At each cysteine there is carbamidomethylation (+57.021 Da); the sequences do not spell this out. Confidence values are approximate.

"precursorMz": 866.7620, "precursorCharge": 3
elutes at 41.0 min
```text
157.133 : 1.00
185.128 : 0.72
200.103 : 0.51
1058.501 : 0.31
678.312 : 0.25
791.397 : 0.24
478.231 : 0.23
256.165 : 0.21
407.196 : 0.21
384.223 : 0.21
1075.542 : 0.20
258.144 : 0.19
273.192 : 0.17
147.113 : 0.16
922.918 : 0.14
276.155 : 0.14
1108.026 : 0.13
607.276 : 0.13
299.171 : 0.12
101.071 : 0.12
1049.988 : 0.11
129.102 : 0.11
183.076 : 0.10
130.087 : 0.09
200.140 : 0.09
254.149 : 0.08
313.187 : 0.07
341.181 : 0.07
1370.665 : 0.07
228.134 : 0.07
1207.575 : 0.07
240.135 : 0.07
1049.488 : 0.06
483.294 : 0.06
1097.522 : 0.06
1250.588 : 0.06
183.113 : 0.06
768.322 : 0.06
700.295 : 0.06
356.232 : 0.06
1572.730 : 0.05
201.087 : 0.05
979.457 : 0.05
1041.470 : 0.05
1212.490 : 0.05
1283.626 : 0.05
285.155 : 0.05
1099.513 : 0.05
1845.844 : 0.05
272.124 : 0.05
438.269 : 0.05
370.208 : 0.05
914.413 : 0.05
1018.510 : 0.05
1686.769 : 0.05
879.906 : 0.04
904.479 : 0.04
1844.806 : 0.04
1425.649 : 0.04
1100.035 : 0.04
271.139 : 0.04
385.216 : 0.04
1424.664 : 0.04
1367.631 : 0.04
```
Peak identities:
147.113,y1
276.155,y2
407.196,y3
478.231,y4
607.276,y5
678.312,y6
791.397,y7
904.479,y8
1075.542,y10
1572.730,y15
1686.769,y16
922.918,y18++
979.457,y19++
1058.501,y21++
1108.026,y22++
1207.575,y24++
185.128,b2
256.165,b3
384.223,b4
483.294,b5
1250.588,b13
1424.664,b15
129.102,y1-H2O
130.087,y1-NH3
258.144,y2-H2O
914.413,y18-NH3++
1049.488,y21-H2O++
1049.988,y21-NH3++
1099.513,y22-NH3++
157.133,a2
183.076,int. AE-H2O
200.103,int. AQ
200.140,int. QV-CO
201.087,int. AE
228.134,int. QV
271.139,int. VGN
272.124,int. AEA
285.155,int. QVG
299.171,int. AQV
313.187,int. IAQ
101.071,immonium Q
First choice: AIAQVGTISANSDSSVGNIIAEAMEK with a sodium ion in place of a proton (+21.982 Da) (unlocalised)
How sure: 90%
Neutral mass: 2597.264 Da

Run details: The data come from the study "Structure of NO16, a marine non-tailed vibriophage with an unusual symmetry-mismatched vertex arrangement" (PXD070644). Species listed for the study: Vibrio anguillarum and Elsinorevirus NO16. Conditions of this sample: material: SDS-PAGE gel band (60 kDa) of purified phage preparation; extract: in-gel trypsin digestion. The proteins underwent trypsin digestion. Mass spectrometer Orbitrap Exploris 240, fragmentation HCD.